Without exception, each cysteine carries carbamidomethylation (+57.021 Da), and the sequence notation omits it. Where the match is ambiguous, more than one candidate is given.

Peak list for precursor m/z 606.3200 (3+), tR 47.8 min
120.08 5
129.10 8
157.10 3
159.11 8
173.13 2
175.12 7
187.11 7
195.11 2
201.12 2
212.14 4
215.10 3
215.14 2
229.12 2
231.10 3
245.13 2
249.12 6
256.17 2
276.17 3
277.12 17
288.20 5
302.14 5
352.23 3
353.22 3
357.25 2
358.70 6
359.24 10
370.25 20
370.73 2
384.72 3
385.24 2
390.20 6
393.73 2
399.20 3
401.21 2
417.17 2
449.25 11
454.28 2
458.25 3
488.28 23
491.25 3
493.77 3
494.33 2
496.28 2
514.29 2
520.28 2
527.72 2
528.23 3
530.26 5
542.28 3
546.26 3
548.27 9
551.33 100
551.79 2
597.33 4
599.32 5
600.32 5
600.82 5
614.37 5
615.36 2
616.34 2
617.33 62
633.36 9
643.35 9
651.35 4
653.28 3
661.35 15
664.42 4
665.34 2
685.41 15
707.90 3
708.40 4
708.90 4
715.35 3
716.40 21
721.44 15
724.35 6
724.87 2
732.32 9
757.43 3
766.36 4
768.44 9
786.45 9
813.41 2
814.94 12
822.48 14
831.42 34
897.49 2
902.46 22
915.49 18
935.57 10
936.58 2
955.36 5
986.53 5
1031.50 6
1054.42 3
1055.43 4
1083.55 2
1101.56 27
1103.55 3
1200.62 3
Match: KLQPFATEADVEEALR (99%)
Elemental formula: C80H129N21O27
Precursor mass error: +0.8 ppm
Matched intensity: 53%
Measured neutral mass: 1815.938 Da
Order not shown by the fragments: K1-Q3, P4-F5
Peak annotations: 120.08 F immonium, 175.12 y1+, 187.11 int. DV-CO, 201.12 int. VE-CO, 215.10 int. DV, 229.12 int. VE, 231.10 int. TE, 245.13 int. PF, 288.20 y2+, 302.14 int. ATE, 352.23 b3-H2O+, 353.22 b3-NH3+, 358.70 y6++, 359.24 y3+, 370.25 b3+, 384.72 b7-H2O++, 393.73 b7++, 449.25 b8-H2O++, 458.25 b8++, 488.28 y4+, 493.77 b9++, 542.28 b10-H2O++, 546.26 int. PFATE, 599.32 y5-H2O+, 600.32 precursor-H2O+++, 600.82 b11++, 614.37 b5+, 617.33 y5+, 665.34 b12++, 685.41 b6+, 715.35 y13-H2O++, 716.40 y6+, 724.35 y13++, 768.44 b7-H2O+, 786.45 b7+, 813.41 y7-H2O+, 831.42 y7+, 897.49 b8-H2O+, 902.46 y8+, 915.49 b8+, 986.53 b9+, 1031.50 y9+, 1083.55 b10-H2O+, 1101.56 b10+, 1200.62 b11+

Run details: The analysed material came from Homo sapiens. Dissociation method: HCD.